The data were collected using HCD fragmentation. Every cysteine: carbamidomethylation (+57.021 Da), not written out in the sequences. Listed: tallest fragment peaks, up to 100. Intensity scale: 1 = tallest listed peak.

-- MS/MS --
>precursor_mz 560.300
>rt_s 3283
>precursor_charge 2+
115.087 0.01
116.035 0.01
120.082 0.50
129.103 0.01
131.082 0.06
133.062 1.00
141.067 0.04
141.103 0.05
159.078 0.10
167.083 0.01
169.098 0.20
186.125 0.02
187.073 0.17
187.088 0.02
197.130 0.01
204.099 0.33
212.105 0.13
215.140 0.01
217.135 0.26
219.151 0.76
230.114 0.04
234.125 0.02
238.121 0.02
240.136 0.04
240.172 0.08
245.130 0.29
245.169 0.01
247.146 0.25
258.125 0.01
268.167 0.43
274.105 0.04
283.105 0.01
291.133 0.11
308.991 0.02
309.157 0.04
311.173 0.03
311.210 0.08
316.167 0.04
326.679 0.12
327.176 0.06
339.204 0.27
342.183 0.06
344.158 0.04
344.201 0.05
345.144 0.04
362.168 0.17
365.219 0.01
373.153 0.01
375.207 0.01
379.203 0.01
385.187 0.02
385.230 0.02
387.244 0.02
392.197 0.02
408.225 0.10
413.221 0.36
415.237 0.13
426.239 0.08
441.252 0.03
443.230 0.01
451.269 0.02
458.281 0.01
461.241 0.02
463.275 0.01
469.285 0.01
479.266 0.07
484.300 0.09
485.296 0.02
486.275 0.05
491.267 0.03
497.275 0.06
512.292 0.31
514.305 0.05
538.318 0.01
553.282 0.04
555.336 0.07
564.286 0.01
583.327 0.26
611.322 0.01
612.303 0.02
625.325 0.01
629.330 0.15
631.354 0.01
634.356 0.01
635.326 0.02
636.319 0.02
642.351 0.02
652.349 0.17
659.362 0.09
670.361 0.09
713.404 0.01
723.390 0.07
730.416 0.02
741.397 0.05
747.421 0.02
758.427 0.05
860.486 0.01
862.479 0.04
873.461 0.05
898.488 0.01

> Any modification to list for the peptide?
The answer is no.

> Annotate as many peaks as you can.
y1 = 133.062, y2 = 204.099, y3 = 291.133, y4 = 362.168, y5 = 461.241, y7 = 629.330, y9 = 873.461, b2 = 247.146, b3 = 344.201, b4 = 491.267, b6 = 659.362, b7 = 758.427, y1-NH3 = 116.035, y2-NH3 = 187.073, y3-NH3 = 274.105, y4-H2O = 344.158, y4-NH3 = 345.144, y5-H2O = 443.230, y7-H2O = 611.322, y7-NH3 = 612.303, b9-H2O = 898.488, a2 = 219.151, a4 = 463.275, internal-AS-CO = 131.082, internal-AS-H2O = 141.067, internal-PA-CO = 141.103, internal-AS = 159.078, internal-PA = 169.098, internal-VP = 197.130, internal-ASA-H2O = 212.105, internal-PF-CO = 217.135, internal-ASA = 230.114, internal-PF = 245.130, internal-PAV = 268.167, internal-FPA = 316.167, internal-PAVA = 339.204, internal-PFP = 342.183, internal-PFPA = 413.221, internal-FPAV = 415.237, internal-PAVAS = 426.239, internal-VPFP = 441.252, internal-PAVASA = 497.275, internal-PFPAV = 512.292, internal-PFPAVA = 583.327, imm. F = 120.082

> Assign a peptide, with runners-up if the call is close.
FVPFPAVASAN
Posterior probability: 99%
Alternatives: none

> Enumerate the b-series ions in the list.
b2, b3, b4, b6 and b7.

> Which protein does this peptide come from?
Sideroflexin-5 (SFXN5, Q8TD22), residues 202 to 212.

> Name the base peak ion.
m/z 133.062, ion y1, the last residue (N), charge 1+.

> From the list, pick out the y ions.
y1, y2, y3, y4, y5, y7 and y9.